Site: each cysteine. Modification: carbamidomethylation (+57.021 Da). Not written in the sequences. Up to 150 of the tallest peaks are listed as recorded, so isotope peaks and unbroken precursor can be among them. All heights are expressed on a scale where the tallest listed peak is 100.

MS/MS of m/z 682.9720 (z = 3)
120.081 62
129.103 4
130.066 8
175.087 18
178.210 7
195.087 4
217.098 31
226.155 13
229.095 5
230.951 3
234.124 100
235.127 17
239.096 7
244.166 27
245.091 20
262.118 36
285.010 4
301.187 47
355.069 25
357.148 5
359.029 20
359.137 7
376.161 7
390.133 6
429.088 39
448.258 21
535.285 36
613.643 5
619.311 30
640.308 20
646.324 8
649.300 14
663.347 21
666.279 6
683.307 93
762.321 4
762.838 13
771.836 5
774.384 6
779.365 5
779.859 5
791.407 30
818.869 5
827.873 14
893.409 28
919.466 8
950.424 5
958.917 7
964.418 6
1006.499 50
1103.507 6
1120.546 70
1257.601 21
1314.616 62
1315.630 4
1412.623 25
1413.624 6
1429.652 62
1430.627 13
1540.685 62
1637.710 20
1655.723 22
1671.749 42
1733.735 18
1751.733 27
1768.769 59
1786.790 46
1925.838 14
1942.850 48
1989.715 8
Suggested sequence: NFNNQN(deam)GHNSQQQSFGPK
Assignment confidence: 95%
Molecular formula: C85H123N29O31; Monoisotopic mass: 2045.8940 Da; Precursor mass error: +0.1 ppm; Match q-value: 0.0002; Measured neutral mass: 2045.894 Da; Order taken from the database: N1-F2, P17-K18
Fragment assignments: imm(F) (120.08), y1-H2O (129.10), internal GH (195.09), y2-H2O (226.16), internal NN (229.10), a2 (234.12), a2 M+1 (235.13), y2 (244.17), b2-NH3 (245.09), b2 (262.12), y3 (301.19), b3-NH3 (359.14), b3 (376.16), y4 (448.26), y5 (535.29), y6-NH3 (646.32), y12-NH3++ (649.30), y6 (663.35), y7-NH3 (774.38), y14++ (779.37), y7 (791.41), y15-NH3++ (827.87), y16++ (893.41), y8 (919.47), y9 (1006.50), y10-NH3 (1103.51), y10 (1120.55), y11 (1257.60), y12 (1314.62), y12 M+1 (1315.63), y13-NH3 (1412.62), y13-NH3 M+1 (1413.62), y13 (1429.65), y14-NH3 (1540.69), y15 (1671.75), y16-NH3 (1768.77)

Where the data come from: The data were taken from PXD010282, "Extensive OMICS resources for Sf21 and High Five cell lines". Species listed for the study: Spodoptera frugiperda and Trichoplusia ni. Experimental condition: strain: High Five; material: cells; extract: tryptic peptides, high pH reversed-phase prefractionated; method: MaxQuant Andromeda peak list, HCD FTMS. Digestion was done with trypsin. Fragment peaks have been charge-reduced to 1+ wherever their charge could be determined.